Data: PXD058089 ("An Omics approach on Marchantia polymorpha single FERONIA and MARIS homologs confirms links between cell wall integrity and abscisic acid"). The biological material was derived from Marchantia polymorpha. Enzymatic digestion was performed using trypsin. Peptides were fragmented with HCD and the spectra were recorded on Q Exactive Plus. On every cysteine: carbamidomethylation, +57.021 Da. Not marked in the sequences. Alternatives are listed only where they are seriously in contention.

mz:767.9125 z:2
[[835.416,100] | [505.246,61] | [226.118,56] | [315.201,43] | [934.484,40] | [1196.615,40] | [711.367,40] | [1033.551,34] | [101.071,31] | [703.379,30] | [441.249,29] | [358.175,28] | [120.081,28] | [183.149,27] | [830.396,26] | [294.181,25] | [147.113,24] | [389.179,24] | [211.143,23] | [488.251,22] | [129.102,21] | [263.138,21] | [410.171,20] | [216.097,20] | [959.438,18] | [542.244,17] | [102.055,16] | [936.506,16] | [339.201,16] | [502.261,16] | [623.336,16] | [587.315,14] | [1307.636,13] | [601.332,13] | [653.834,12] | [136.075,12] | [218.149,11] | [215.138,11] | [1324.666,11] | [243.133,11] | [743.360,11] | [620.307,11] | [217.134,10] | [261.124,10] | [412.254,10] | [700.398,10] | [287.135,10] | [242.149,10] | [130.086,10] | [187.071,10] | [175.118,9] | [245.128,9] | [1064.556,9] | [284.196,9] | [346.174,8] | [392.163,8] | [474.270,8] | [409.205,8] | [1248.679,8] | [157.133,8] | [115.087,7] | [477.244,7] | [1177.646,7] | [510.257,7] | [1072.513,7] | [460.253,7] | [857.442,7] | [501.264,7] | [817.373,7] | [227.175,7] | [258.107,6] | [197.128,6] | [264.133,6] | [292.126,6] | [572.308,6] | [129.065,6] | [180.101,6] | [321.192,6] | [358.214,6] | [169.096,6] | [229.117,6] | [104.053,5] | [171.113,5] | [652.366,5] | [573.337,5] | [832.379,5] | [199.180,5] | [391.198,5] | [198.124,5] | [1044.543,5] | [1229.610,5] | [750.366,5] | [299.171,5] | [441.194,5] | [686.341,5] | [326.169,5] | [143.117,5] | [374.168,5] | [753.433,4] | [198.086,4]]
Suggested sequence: LPQYVVPDLTDFK (0.99)
Modifications: none
Molecular formula: C73H111N15O21
Theoretical neutral mass: 1533.8079 Da
Intensity explained: 47%
Backbone bonds with an ion: 11 of 12
Protein match: Uncharacterized protein (AXG93_1964s1050, A0A176VW70)
Protein positions: 58-70
Ions assigned: [(101.07, "immonium Q"), (120.08, "immonium F"), (129.10, "y1-18"), (130.09, "y1-17"), (136.08, "immonium Y"), (147.11, "y1"), (183.15, "a2"), (211.14, "b2"), (294.18, "y2"), (321.19, "b3-18"), (326.17, "PDL internal"), (339.20, "b3"), (389.18, "PQY internal"), (391.20, "y3-18"), (409.21, "y3"), (474.27, "a4"), (488.25, "PQYV internal"), (502.26, "b4"), (510.26, "y4"), (542.24, "PDLTD internal"), (573.34, "a5"), (587.32, "PQYVV internal"), (601.33, "b5"), (623.34, "y5"), (653.83, "y11-18(2+)"), (700.40, "b6"), (711.37, "y12(2+)"), (835.42, "y7"), (934.48, "y8"), (1033.55, "y9"), (1196.62, "y10"), (1307.64, "y11-17"), (1324.67, "y11")]